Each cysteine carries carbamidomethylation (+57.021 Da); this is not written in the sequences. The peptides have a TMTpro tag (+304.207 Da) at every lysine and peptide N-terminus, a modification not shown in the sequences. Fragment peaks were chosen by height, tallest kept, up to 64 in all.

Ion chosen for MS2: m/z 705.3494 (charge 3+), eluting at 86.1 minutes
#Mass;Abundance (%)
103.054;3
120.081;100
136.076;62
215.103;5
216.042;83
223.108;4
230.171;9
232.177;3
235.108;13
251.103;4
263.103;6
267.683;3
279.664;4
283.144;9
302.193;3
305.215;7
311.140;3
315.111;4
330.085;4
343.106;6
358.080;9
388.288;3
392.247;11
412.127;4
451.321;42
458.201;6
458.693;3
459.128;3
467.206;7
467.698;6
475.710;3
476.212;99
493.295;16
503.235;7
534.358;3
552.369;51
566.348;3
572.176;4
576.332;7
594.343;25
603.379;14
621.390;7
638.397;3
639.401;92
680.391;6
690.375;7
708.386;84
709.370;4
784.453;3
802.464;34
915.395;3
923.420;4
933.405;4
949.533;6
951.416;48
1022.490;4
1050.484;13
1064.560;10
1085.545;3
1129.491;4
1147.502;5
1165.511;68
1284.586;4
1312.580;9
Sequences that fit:
* STTNY(ph)VDFYSTK [99%]
PTMs: phosphorylation on Y5 | Monoisotopic mass: 2113.0266 Da | Precursor error: -0.1 ppm | Cleavages seen: 11 of 11 | Measured neutral mass: 2113.026 Da | Order not fixed by the main ion series: none
Annotation:
451.321	y1
552.369	y2
639.401	y3
802.464	y4
949.533	y5
1064.560	y6
392.247	b1
493.295	b2
594.343	b3
708.386	b4
951.416	b5
1050.484	b6
1165.511	b7
1312.580	b8
534.358	y2-H2O
267.683	y2-H2O²⁺
621.390	y3-H2O
784.453	y4-H2O
576.332	b3-H2O
690.375	b4-H2O
933.405	b5-H2O
1147.502	b7-H2O
566.348	a3
680.391	a4
923.420	a5
1022.490	a6
1284.586	a8
215.103	internal-VD
223.108	internal-YS-CO
235.108	internal-DF-CO
251.103	internal-YS
263.103	internal-DF
283.144	internal-FY-CO
311.140	internal-FY
315.111	internal-Y(ph)V-CO
330.085	internal-NY(ph)-CO
343.106	internal-Y(ph)V
358.080	internal-NY(ph)
459.128	internal-TNY(ph)
572.176	internal-NY(ph)VD
120.081	Imm-F
136.076	Imm-Y
216.042	Imm-Y(ph)
305.215	tag ion

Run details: Organism: Homo sapiens. Experimental condition: material: cultured cancer cells; medium: RPMI-1640 with 10% FBS; extract: phosphotyrosine peptide immunoprecipitation then Fe-NTA enrichment. Digested with trypsin. Acquisition: HCD on Orbitrap Exploris 480.